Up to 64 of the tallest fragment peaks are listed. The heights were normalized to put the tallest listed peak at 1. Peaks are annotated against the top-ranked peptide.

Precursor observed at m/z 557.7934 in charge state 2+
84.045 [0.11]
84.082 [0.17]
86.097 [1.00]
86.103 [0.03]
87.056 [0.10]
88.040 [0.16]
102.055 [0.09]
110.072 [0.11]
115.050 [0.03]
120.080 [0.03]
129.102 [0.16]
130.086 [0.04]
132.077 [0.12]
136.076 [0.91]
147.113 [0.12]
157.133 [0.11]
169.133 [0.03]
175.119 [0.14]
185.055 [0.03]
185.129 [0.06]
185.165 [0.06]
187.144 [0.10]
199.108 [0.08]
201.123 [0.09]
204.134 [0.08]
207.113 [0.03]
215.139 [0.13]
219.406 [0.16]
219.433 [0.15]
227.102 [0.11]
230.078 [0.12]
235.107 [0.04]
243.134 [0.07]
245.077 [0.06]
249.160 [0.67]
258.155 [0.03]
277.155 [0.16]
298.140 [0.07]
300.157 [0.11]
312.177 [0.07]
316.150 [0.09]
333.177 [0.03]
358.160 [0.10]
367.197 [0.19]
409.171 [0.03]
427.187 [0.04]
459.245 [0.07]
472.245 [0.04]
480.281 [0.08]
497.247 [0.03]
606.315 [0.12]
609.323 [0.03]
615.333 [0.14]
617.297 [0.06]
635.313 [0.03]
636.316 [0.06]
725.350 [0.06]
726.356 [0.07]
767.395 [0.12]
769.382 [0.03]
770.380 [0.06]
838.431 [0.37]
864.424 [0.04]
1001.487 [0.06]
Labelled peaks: {"y1": 147.11, "y2": 204.13, "y3": 367.20, "y4": 480.28, "y5": 609.32, "y7": 767.40, "y8": 838.43, "y9": 1001.49, "b2": 277.16, "y1-H2O": 129.10, "y1-NH3": 130.09, "b6-H2O": 617.30, "a2": 249.16, "int(YA-CO)": 207.11, "int(EL-CO)": 215.14, "int(YA)": 235.11, "int(EL)": 243.13, "immonium E-H2O": 84.05, "immonium K-NH3": 84.08, "immonium L/I": 86.10, "immonium E": 102.06, "immonium Y": 136.08}
Plausible peptides: {"LYAGTELYGK": 0.99}
Modified residues: none | Monoisotopic mass: 1113.5706 Da | Precursor mass error: +1.5 ppm | Cleavages seen: 8 of 9 | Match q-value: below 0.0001 | Order not shown by the fragments: G4-T5

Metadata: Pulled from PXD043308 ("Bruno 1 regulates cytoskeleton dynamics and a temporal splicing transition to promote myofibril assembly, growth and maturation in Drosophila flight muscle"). The sample was taken from Drosophila melanogaster. The sample: material: flight muscle. The sample was digested using trypsin. The peptide ions were fragmented by HCD; the mass spectrometer was Q Exactive HF.